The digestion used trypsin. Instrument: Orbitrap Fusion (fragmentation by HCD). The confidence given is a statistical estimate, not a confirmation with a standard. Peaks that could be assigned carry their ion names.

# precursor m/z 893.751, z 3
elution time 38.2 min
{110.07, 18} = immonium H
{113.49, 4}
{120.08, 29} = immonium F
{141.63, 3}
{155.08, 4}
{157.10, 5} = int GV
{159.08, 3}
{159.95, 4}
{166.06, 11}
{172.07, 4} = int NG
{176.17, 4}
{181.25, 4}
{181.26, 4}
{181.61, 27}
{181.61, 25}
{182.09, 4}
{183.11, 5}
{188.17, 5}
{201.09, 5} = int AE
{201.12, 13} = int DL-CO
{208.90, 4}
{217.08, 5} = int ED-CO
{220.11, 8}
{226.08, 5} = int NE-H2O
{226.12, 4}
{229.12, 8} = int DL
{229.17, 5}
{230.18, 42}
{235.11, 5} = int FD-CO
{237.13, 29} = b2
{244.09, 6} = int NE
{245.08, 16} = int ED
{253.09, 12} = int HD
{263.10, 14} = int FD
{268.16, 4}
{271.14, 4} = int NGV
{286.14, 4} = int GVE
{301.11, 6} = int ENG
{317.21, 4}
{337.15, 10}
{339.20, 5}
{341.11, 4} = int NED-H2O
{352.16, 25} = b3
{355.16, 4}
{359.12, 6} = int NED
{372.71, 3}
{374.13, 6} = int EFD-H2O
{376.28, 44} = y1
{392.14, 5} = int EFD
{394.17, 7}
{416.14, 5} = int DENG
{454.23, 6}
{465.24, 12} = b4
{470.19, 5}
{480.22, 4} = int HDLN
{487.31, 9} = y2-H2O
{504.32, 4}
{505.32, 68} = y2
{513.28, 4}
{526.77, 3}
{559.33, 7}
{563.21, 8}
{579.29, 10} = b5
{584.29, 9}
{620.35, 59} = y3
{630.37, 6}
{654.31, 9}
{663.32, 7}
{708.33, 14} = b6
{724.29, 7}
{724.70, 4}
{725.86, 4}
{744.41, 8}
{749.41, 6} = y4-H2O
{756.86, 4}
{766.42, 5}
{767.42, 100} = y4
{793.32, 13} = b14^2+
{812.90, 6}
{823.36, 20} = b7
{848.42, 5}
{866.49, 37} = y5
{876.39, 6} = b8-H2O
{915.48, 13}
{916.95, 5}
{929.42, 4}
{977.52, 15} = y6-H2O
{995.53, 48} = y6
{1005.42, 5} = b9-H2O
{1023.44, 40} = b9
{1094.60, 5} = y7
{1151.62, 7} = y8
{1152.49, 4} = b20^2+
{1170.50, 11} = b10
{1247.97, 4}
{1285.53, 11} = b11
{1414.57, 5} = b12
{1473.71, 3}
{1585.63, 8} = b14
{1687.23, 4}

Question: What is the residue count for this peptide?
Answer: Number of residues: 21.

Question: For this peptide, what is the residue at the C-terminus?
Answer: Lysine (K).

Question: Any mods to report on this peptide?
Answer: Reportable modification: yes; a TMT 6/10/11-plex tag on K21.

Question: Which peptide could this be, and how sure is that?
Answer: VHDLNEDAEFDENGVEVFDEK[TMT6plex]
Confidence in the match: very high
Alternative assignments: none

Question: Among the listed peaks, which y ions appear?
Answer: y1, y2, y3, y4, y5, y6, y7 and y8.

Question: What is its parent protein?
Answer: RNA polymerase sigma factor RpoS (rpoS, P13445), residues 8 to 28.

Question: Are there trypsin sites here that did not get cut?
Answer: No.

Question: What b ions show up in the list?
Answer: b2, b3, b4, b5, b6, b7, b9, b10, b11, b12, b14 and b20.